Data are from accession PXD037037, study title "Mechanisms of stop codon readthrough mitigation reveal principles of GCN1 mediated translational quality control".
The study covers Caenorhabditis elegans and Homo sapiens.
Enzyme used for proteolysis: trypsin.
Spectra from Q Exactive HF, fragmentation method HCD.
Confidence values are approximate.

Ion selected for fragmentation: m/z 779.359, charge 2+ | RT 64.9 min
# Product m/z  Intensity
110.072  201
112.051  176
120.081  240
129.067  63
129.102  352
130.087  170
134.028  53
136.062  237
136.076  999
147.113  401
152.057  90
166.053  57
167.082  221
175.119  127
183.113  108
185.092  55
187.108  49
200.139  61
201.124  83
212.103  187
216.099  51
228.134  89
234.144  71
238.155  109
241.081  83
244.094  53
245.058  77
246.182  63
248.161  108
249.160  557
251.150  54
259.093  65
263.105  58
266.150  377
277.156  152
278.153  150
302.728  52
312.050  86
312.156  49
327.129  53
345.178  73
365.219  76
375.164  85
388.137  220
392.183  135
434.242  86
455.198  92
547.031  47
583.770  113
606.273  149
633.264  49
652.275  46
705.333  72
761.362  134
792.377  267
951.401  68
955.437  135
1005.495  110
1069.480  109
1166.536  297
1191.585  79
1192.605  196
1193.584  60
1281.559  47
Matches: {"YLDPNYSVNEESK": 0.99}
PTMs: none
Chemical formula: C68H100N16O26
Explained intensity: 52%
Bond coverage: 8 of 12
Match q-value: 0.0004
Species: Caenorhabditis elegans
Measured neutral mass: 1556.703 Da
Fragment matches: 129.102 is y1-H2O, 130.087 is y1-NH3, 136.076 is imm Y, 147.113 is y1, 187.108 is internal-SV, 212.103 is internal-PN, 216.099 is internal-NE-CO, 234.144 is y2, 241.081 is internal-EE-H2O, 244.094 is internal-NE, 249.160 is a2, 259.093 is internal-EE, 277.156 is b2, 327.129 is internal-DPN, 345.178 is y3-H2O, 375.164 is internal-PNY, 392.183 is b3, 583.770 is y10++, 606.273 is y5, 792.377 is y7, 955.437 is y8, 1069.480 is y9, 1166.536 is y10, 1281.559 is y11